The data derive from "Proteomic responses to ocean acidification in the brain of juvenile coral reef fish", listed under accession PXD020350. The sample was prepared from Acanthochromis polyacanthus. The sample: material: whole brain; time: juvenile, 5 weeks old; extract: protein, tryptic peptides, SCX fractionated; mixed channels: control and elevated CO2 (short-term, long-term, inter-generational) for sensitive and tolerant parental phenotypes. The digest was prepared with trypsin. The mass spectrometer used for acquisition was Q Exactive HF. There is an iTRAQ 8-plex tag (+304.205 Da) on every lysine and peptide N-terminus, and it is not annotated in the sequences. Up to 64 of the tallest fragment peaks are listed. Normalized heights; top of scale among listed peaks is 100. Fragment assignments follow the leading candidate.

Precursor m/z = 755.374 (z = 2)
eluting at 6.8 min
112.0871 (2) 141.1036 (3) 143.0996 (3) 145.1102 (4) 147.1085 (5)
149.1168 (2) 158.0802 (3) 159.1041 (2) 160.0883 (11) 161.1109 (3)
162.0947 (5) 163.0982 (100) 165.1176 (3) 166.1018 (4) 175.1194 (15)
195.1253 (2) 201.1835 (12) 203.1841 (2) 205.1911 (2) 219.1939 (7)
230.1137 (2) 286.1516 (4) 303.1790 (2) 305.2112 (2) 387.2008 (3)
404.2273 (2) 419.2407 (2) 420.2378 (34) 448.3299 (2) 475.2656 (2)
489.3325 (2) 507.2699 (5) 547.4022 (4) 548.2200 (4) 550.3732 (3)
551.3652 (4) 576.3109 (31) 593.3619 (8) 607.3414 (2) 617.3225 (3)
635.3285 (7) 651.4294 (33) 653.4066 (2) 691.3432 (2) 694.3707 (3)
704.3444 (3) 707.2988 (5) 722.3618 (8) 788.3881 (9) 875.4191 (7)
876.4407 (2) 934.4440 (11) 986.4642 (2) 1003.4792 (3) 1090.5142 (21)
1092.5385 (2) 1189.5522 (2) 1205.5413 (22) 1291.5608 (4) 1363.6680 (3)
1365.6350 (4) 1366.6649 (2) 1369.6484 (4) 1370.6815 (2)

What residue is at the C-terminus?
Arginine (R).

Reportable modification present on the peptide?
Negative.

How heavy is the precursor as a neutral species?
The m/z less the proton mass (1.00728), all multiplied by 2, is 1508.733 Da.

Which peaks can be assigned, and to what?
175.1194 y1 | 303.1790 y2 | 404.2273 y3 | 475.2656 y4 | 576.3109 y5 | 691.3432 y6 | 788.3881 y7 | 875.4191 y8 | 1003.4792 y9 | 1090.5142 y10 | 420.2378 b1 | 507.2699 b2 | 635.3285 b3 | 722.3618 b4 | 934.4440 b6 | 286.1516 y2-NH3 | 387.2008 y3-NH3 | 986.4642 y9-NH3 | 617.3225 b3-H2O | 704.3444 b4-H2O | 1189.5522 b9-H2O | 607.3414 a3 | 694.3707 a4 | 112.0871 immonium R-NH3 | 305.2112 intact tag

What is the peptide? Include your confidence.
* DSQSPDTATQR [99%]

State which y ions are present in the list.
y1, y2, y3, y4, y5, y6, y7, y8, y9 and y10.

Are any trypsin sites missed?
None.

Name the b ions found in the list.
b1, b2, b3, b4 and b6.

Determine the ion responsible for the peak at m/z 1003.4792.
For m/z 1003.4792, the assignment is y9: the last 9 residues (QSPDTATQR), charge 1+.